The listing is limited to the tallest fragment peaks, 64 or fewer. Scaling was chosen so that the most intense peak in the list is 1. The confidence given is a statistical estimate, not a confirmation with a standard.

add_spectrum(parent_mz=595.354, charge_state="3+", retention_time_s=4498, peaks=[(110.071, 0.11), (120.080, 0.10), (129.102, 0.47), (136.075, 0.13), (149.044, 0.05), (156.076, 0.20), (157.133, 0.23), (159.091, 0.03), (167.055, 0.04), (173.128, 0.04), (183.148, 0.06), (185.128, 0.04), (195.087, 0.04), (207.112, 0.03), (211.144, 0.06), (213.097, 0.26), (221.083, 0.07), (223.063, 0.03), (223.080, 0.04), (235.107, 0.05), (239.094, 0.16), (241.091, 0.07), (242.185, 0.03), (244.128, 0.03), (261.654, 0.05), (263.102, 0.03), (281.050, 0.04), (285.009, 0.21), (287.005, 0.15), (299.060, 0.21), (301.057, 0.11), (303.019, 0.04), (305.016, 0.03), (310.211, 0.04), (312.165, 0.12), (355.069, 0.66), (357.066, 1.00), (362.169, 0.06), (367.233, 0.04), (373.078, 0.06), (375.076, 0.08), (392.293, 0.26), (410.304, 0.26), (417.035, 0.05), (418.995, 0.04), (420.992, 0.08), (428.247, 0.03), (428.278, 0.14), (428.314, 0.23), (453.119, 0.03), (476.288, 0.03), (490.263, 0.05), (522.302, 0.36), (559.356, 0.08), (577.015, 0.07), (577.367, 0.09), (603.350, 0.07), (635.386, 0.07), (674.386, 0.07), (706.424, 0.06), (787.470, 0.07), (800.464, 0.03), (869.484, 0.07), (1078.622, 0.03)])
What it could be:
1) AIKDFVLKYALPLVGH, 99%
Modified residues: none
Formula: C87H138N20O20
Calculated mass: 1783.0396 Da
Matched intensity: 30%
Cleavages seen: 11 of 15
Protein's organism: Homo sapiens
Peak identities:
110.071,immonium H
120.080,immonium F
136.075,immonium Y
156.076,y1
157.133,a2
185.128,b2
195.087,y2-H2O
213.097,y2
261.654,y5^2
310.211,int(PLV)
312.165,y3
362.169,int(DFV)
367.233,int(PLVG)
428.247,b4
476.288,int(LKYA)
490.263,int(KDFV)
522.302,y5
635.386,y6
674.386,b6
706.424,y7
787.470,b7
800.464,y14^2
869.484,y8
1078.622,b9

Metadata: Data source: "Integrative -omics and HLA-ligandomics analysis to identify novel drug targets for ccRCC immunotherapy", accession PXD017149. The sample under study is from Homo sapiens. HLA ligandomics of clear cell renal cell carcinoma tumors, paired non-tumor kidney tissue and benign tissues was used to find tumor-exclusive HLA-presented peptides. These were intersected with ccRCC-enriched pathway genes from transcriptomics to propose immunotherapy targets. Sample conditions: material: tumor tissue; clinical group: clear cell renal cell carcinoma; extract: HLA class II peptides (Tü39 and L243 immunoprecipitation). The peptides were measured without protease digestion. MS2 spectra: HCD, acquired on LTQ Orbitrap.